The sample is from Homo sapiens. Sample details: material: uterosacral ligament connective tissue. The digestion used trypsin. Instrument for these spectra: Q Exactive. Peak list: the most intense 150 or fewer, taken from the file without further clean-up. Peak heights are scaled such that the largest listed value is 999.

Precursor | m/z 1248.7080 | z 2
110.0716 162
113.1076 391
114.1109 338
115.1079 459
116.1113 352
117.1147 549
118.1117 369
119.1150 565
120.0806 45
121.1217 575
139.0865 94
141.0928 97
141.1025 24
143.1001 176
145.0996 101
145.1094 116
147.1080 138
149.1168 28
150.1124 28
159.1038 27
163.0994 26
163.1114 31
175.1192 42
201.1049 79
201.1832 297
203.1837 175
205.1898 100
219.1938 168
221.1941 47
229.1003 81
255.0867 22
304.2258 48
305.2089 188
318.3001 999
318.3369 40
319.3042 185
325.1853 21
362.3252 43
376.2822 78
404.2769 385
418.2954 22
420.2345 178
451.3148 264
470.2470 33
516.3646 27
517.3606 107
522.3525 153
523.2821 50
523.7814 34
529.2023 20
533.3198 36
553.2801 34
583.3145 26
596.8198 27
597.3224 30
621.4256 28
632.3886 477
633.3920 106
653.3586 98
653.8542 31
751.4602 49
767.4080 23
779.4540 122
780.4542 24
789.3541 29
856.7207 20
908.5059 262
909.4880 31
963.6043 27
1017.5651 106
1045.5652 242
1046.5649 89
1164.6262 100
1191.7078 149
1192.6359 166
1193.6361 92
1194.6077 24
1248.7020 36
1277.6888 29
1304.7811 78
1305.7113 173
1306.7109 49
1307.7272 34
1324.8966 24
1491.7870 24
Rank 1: (+304.21)-VLDFEHFLPMLQTVAK(+304.21)
Confidence: 99%
Molecular formula: C103[13C]14H186N26[15N]2O29S | Bond coverage: 12 of 15 | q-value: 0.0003 | Protein: Myosin light polypeptide 6 (MYL6, P60660) | Observed mass: 2495.401 Da
Peak labels: immonium H 110.0716, reporter ion 113.1076, reporter ion 114.1109, reporter ion 115.1079, reporter ion 116.1113, reporter ion 117.1147, reporter ion 118.1117, reporter ion 119.1150, reporter ion 121.1217, internal-PM-CO 201.1049, internal-PM 229.1003, cleaved tag 305.2089, a1 376.2822, b1 404.2769, y1 451.3148, b2 517.3606, y2 522.3525, internal-DFEH 529.2023, y3 621.4256, b3 632.3886, b3 M+1 633.3920, b8(2+) 653.3586, b8(2+) M+1 653.8542, a4 751.4602, b10(2+) 767.4080, b4 779.4540, b4 M+1 780.4542, b5 908.5059, y6 963.6043, a6 1017.5651, b6 1045.5652, b6 M+1 1046.5649, a7 1164.6262, y8 1191.7078, b7 1192.6359, b7 M+1 1193.6361, parent(2+) 1248.7020, y9 1304.7811, b8 1305.7113, b8 M+1 1306.7109